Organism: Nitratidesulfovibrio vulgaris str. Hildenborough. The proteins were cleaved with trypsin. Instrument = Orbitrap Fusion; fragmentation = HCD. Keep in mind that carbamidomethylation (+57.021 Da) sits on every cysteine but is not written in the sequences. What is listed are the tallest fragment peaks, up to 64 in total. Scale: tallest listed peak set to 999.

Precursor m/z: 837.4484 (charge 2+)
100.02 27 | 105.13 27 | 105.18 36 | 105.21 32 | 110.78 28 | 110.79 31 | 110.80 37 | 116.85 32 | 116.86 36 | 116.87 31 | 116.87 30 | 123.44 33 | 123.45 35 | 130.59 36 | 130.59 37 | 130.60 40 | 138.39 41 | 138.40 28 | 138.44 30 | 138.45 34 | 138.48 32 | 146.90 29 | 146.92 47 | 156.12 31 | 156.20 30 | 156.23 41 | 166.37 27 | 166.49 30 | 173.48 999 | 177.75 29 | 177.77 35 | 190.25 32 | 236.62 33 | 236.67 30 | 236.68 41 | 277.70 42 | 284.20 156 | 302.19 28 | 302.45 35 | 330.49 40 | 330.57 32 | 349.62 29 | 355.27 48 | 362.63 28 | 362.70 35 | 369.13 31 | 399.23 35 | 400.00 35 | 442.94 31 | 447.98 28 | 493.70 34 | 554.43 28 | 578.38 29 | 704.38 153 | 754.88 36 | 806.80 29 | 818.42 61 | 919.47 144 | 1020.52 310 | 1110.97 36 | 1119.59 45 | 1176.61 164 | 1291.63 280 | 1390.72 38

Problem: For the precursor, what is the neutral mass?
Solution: 1672.882 Da = 2 × (m/z − 1.00728).

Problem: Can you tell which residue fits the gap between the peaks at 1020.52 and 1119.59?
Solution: The gap amounts to 99.07; the matching residue is valine (V) at residue mass 99.07.

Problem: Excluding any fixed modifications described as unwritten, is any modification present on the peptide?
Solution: No modification to report.

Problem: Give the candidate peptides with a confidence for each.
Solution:
  LGLVDGVTTNPTLMSR [99%]

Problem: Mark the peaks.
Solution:
1020.52  y9+
1291.63  y12+
1176.61  y11+
284.20  b3+
704.38  y6+
919.47  y8+
818.42  y7+
1119.59  y10+
1390.72  y13+

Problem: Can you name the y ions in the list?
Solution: y6, y7, y8, y9, y10, y11, y12 and y13.

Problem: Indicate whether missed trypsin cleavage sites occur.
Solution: Missed sites: 0.

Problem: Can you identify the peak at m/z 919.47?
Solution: The signal at m/z 919.47 corresponds to y8+, namely the last 8 residues (TNPTLMSR), charge 1+.